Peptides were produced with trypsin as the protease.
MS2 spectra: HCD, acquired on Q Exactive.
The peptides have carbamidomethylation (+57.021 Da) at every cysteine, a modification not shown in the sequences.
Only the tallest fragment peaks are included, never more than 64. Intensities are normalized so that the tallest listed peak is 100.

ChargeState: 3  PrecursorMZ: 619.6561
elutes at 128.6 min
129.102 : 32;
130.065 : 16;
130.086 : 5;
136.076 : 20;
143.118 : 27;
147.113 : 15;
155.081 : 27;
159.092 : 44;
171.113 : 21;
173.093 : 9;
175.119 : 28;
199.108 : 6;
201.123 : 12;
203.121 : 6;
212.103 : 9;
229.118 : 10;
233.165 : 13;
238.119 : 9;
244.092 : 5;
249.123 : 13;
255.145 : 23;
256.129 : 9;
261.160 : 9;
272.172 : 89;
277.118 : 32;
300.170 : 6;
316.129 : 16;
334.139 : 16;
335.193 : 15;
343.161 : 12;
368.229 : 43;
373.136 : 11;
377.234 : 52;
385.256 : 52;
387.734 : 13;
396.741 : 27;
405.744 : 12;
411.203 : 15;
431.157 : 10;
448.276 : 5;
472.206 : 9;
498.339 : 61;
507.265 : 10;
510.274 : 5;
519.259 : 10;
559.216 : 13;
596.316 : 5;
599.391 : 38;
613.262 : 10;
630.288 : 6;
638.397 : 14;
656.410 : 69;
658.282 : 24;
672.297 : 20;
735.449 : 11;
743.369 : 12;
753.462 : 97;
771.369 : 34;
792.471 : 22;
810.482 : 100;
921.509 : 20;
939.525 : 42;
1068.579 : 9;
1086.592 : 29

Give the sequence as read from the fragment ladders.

Precursor m/z 619.6561 at 3+ works out to 1855.946 Da neutral mass.

With water plus a proton (19.018) as the starting point, the y ladder from the C-terminus reads:
y1 175.119: +156.101 = R
y2 272.172: +97.053 = P
y3 385.256: +113.084 = L/I
y4 498.339: +113.083 = L/I
y5 599.391: +101.052 = T
y6 656.410: +57.019 = G
y7 753.462: +97.052 = P
y8 810.482: +57.020 = G
y9 939.525: +129.043 = E
y10 1086.592: +147.067 = F
Last y -> MH+ (whole peptide): 770.36 = a gap, left open

The b series goes from the N-terminus, and its starting value is a proton (1.007):
b2 171.113: +170.106 = maybe A + V, or G + L/I; order not shown
b4 343.161: +172.048 = maybe D + G; order not shown
b5 472.206: +129.045 = E
b6 658.282: +186.076 = W
b7 771.369: +113.087 = L/I

Reading, N- to C-terminus: [gap 170.106][gap 172.048]EWLFEGPGTLLPR (unresolved stretches are given as masses). Read L as L or I.

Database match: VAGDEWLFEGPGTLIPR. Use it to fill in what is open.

The gap of 170.106 is VA, calculated 170.106.
The gap of 172.048 is GD, calculated 172.048.
Peptide mass: 1855.947 Da (calculated).

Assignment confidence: 99%
Fragment assignments: 143.118 = a2+, 155.081 = int GP, 159.092 = imm(W), 171.113 = b2+, 175.119 = y1+, 212.103 = int GPG, 233.165 = int LF-CO, 238.119 = int PGT-H2O, 244.092 = int AGD, 249.123 = int FE-CO, 255.145 = y2-NH3+, 256.129 = int PGT, 261.160 = int LF, 272.172 = y2+, 277.118 = int FE, 300.170 = int WL, 316.129 = int EW, 334.139 = int FEG, 343.161 = b4+, 368.229 = y3-NH3+, 373.136 = int AGDE, 377.234 = y7++, 385.256 = y3+, 396.741 = y8-H2O++, 405.744 = y8++, 431.157 = int DEW, 472.206 = b5+, 498.339 = y4+, 599.391 = y5+, 630.288 = a6+, 638.397 = y6-H2O+, 656.410 = y6+, 658.282 = b6+, 735.449 = y7-H2O+, 743.369 = a7+, 753.462 = y7+, 771.369 = b7+, 792.471 = y8-H2O+, 810.482 = y8+, 921.509 = y9-H2O+, 939.525 = y9+, 1068.579 = y10-H2O+, 1086.592 = y10+